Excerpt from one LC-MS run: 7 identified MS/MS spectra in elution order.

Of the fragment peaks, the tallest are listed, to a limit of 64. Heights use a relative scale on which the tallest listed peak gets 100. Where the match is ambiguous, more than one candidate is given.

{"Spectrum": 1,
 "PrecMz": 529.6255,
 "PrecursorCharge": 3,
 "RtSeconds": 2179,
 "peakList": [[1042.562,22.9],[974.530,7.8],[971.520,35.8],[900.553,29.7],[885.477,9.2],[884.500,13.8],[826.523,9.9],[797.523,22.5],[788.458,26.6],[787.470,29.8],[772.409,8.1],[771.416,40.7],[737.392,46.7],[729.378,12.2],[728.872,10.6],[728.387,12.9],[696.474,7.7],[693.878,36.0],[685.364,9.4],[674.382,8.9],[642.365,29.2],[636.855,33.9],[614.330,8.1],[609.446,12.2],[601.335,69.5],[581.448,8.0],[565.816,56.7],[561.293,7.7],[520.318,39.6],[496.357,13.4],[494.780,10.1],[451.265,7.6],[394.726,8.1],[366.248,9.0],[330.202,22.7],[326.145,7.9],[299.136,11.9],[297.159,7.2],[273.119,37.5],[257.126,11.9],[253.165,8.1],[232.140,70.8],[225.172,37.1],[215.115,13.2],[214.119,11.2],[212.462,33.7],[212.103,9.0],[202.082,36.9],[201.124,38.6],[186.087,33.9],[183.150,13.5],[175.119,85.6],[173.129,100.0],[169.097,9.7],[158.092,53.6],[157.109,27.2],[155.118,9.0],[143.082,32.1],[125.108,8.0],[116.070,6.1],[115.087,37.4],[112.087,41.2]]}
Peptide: ISNAAAASIETINRR
Reliability: 99%
Explained intensity: 68% | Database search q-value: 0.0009 | Stretches of unproven order: T11-R14
Peaks accounted for:
112.087 → imm(R-NH3)
115.087 → AA-CO internal
143.082 → AA internal
157.109 → y1-H2O
158.092 → y1-NH3
173.129 → a2
175.119 → y1
186.087 → NA internal
201.124 → b2
202.082 → SN internal
214.119 → AAA internal
257.126 → NAA internal
273.119 → SNA internal
297.159 → b3-H2O
330.202 → y5++
394.726 → y6++
451.265 → y7++
494.780 → y8++
565.816 → y10++
601.335 → y11++
636.855 → y12++
642.365 → y5-NH3
685.364 → y13-NH3++
693.878 → y13++
728.387 → y14-H2O++
728.872 → y14-NH3++
729.378 → y14-NH3++ isotope
737.392 → y14++
771.416 → y6-NH3
884.500 → y7-NH3
971.520 → y8-NH3
1042.562 → y9-NH3
Another precursor seems to contribute: RIILLSEGR/2 at m/z 528.83, with y2 232.140, b4 496.357, b5 609.446, y6 674.382, b6 696.474, y7 787.470, y8 900.553

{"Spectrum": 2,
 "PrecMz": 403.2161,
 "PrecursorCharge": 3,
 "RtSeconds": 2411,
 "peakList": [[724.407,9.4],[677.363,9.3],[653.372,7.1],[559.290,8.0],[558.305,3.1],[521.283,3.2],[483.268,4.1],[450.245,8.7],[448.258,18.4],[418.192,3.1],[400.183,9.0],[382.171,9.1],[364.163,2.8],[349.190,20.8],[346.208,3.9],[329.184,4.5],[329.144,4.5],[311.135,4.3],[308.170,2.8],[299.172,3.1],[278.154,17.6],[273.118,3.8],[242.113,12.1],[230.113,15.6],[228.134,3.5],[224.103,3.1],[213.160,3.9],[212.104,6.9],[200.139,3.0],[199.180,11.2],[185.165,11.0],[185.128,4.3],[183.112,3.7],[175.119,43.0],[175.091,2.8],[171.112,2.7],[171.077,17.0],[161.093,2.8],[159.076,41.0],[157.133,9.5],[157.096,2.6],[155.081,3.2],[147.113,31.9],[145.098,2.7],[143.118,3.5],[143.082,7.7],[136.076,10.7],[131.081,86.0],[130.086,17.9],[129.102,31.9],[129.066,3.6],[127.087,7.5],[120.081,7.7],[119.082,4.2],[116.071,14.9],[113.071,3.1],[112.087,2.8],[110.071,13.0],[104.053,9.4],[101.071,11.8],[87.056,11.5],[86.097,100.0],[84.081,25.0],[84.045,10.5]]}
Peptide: SASTALTQVAMK
Reliability: 99%
Explained intensity: 66% | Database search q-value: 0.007 | Stretches of unproven order: S1-A2, S3-A5, T7-Q8
Peaks accounted for:
84.045 → imm(Q-NH3)
84.081 → imm(K-NH3)
86.097 → imm(L/I)
101.071 → imm(Q)
104.053 → imm(M)
129.102 → y1-H2O
130.086 → y1-NH3
131.081 → a2
143.118 → VA-CO internal
147.113 → y1
157.133 → AL-CO internal
159.076 → b2
171.112 → VA internal
185.128 → AL internal
200.139 → QV-CO internal
212.104 → TQ-H2O internal
228.134 → QV internal
230.113 → TQ internal
278.154 → y2
299.172 → QVA internal
329.144 → b4-H2O
329.184 → TQV internal
349.190 → y3
400.183 → b5-H2O
418.192 → b5
448.258 → y4
559.290 → y5-NH3
677.363 → y6

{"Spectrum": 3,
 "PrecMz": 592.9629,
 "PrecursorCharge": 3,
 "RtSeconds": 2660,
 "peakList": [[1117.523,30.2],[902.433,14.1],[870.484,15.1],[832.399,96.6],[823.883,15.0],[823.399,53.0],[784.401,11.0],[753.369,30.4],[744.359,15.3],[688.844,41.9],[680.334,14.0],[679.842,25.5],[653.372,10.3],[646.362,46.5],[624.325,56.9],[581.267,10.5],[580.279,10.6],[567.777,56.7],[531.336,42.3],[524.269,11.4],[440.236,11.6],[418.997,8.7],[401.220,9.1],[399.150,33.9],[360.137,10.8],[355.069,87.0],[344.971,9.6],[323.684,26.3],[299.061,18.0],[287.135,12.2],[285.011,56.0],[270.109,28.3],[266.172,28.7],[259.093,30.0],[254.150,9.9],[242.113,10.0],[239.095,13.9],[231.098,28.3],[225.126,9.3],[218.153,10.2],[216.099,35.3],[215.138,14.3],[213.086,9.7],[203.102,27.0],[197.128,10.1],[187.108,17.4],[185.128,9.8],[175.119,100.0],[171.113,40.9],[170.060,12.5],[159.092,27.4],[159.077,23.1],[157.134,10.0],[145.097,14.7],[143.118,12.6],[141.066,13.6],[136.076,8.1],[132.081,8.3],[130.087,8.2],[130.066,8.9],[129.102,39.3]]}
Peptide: LGTEEISQASDDLSRR
Reliability: 99%
Explained intensity: 63% | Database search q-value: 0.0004 | Stretches of unproven order: Q8-D11, L13-R15
Peaks accounted for:
141.066 → GT-H2O internal
143.118 → a2
159.077 → GT internal
171.113 → b2
175.119 → y1
203.102 → TE-CO internal
213.086 → TE-H2O internal
216.099 → SQ internal
231.098 → TE internal
254.150 → b3-H2O
259.093 → EE internal
266.172 → y4++
287.135 → SQA internal
323.684 → y5++
401.220 → y3-NH3
524.269 → y9++
531.336 → y4
567.777 → y10++
624.325 → y11++
646.362 → y5
679.842 → y12-H2O++
680.334 → y12-NH3++
688.844 → y12++
744.359 → y6-NH3
753.369 → y13++
823.399 → y15-H2O++
823.883 → y15-NH3++
832.399 → y15++
902.433 → y8-NH3
1117.523 → y10-NH3

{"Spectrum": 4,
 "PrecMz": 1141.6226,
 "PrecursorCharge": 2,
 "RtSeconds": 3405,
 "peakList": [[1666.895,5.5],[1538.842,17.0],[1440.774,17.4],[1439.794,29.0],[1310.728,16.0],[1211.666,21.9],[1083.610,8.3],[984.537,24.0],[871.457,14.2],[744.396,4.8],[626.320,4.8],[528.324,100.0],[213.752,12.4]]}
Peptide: IVSTSQQVEVQVLEVDPQKR
Reliability: 90%
Explained intensity: 89% | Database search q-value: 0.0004 | Stretches of unproven order: I1-Q6, E14-D16, P17-R20
Peaks accounted for:
528.324 → y4
626.320 → y5-NH3
744.396 → b7
871.457 → y7
984.537 → y8
1083.610 → y9
1211.666 → y10
1310.728 → y11
1439.794 → y12
1538.842 → y13
1666.895 → y14

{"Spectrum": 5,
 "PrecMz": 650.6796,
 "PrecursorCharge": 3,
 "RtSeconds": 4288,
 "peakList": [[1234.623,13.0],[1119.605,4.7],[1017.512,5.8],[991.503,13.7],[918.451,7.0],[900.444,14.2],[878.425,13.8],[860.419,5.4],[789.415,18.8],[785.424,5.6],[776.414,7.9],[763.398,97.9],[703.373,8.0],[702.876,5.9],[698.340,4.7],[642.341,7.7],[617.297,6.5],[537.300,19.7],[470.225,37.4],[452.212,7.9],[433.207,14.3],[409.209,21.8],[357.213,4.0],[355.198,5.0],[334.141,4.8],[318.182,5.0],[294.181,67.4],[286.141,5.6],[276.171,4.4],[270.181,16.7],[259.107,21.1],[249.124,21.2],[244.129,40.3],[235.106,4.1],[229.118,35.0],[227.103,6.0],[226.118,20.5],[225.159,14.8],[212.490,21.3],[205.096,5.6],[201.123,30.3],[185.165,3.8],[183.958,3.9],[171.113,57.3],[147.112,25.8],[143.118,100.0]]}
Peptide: GLVEFGLDKIDPEKDFK
Reliability: 99%
Explained intensity: 79% | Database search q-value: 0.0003 | Stretches of unproven order: G1-L2, G6-L7, P12-E13
Peaks accounted for:
143.118 → a2
147.112 → y1
171.113 → b2
201.123 → VE-CO internal
205.096 → FG internal
227.103 → PE internal
229.118 → VE internal
244.129 → DK internal
270.181 → b3
276.171 → y2-H2O
286.141 → GLD internal
294.181 → y2
318.182 → FGL internal
334.141 → EFG internal
355.198 → PEK internal
357.213 → LDK internal
409.209 → y3
433.207 → VEFG internal
470.225 → DPEK internal
537.300 → y4
617.297 → PEKDF internal
702.876 → y12++
703.373 → y12++ isotope
763.398 → y6
776.414 → y13++
860.419 → y7-H2O
878.425 → y7
991.503 → y8
1119.605 → y9
1234.623 → y10

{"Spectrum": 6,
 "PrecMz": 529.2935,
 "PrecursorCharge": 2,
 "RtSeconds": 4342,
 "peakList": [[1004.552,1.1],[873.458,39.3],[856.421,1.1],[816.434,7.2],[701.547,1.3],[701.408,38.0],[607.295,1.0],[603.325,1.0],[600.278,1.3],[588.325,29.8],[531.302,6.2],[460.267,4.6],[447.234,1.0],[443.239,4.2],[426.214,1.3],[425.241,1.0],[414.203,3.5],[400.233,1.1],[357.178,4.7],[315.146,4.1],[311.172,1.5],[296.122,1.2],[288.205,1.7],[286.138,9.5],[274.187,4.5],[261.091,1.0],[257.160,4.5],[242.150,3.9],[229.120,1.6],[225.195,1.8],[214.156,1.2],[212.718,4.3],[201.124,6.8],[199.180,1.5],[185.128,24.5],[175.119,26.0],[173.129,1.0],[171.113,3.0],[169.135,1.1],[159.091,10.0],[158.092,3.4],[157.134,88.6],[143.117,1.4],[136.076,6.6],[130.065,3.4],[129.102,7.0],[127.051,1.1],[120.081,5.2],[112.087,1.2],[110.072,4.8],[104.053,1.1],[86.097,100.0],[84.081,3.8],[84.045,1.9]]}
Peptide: ALGDLGAWVR
Reliability: 99%
Explained intensity: 87% | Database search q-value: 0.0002 | Stretches of unproven order: A1-L2
Peaks accounted for:
86.097 → imm(L/I)
112.087 → imm(R-NH3)
143.117 → LG-CO internal
157.134 → a2
158.092 → y1-NH3
159.091 → imm(W)
171.113 → LG internal
175.119 → y1
185.128 → b2
201.124 → DL-CO internal
214.156 → a3
229.120 → DL internal
242.150 → b3
257.160 → y2-NH3
274.187 → y2
286.138 → LGD internal
315.146 → GAW internal
357.178 → b4
443.239 → y3-NH3
460.267 → y3
531.302 → y4
588.325 → y5
701.408 → y6
816.434 → y7
873.458 → y8

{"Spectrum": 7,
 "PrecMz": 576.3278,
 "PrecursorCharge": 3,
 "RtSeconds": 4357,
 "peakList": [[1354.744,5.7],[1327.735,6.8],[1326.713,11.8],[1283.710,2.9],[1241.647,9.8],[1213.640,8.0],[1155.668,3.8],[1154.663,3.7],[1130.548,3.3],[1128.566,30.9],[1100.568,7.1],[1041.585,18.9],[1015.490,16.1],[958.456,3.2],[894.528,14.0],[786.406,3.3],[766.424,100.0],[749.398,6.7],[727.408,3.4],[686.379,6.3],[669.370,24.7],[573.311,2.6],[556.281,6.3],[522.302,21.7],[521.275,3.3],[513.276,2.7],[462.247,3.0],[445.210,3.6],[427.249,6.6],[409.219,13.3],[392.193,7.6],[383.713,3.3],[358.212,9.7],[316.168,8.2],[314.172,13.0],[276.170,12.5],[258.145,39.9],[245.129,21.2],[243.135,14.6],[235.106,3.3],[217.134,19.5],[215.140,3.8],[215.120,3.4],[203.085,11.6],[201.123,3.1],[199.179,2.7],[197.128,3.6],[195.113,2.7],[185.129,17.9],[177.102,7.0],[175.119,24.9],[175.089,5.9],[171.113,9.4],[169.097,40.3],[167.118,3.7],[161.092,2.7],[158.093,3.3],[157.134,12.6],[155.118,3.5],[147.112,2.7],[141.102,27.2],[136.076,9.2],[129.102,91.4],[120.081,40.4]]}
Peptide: KMALELFKPFIYAR
Reliability: 99%
Explained intensity: 42% | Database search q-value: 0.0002 | Stretches of unproven order: K1-L4, Y12-A13
Peaks accounted for:
120.081 → imm(F)
136.076 → imm(Y)
158.093 → y1-NH3
175.119 → y1
314.172 → ALE internal
316.168 → MAL internal
358.212 → PFI internal
383.713 → y6++
392.193 → y3-NH3
409.219 → y3
445.210 → MALE internal
521.275 → PFIY internal
522.302 → y4
556.281 → b5-NH3
573.311 → b5
669.370 → y5
686.379 → b6
749.398 → y6-NH3
766.424 → y6
894.528 → y7
1041.585 → y8
1154.663 → y9
1155.668 → y9 isotope
1283.710 → y10

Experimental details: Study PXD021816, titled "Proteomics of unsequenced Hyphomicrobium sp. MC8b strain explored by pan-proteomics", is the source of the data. Species: Hyphomicrobium sp. MC8b. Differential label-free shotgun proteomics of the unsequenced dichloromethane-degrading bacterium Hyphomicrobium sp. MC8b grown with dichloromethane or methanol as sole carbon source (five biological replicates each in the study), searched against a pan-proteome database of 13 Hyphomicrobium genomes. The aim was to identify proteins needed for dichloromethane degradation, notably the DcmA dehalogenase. Sample details: strain: MC8b; material: cells; medium: mineral minimal medium; time: exponential phase; genome: PRJEB40967. Proteins were cut into peptides with trypsin. Run on Q Exactive HF.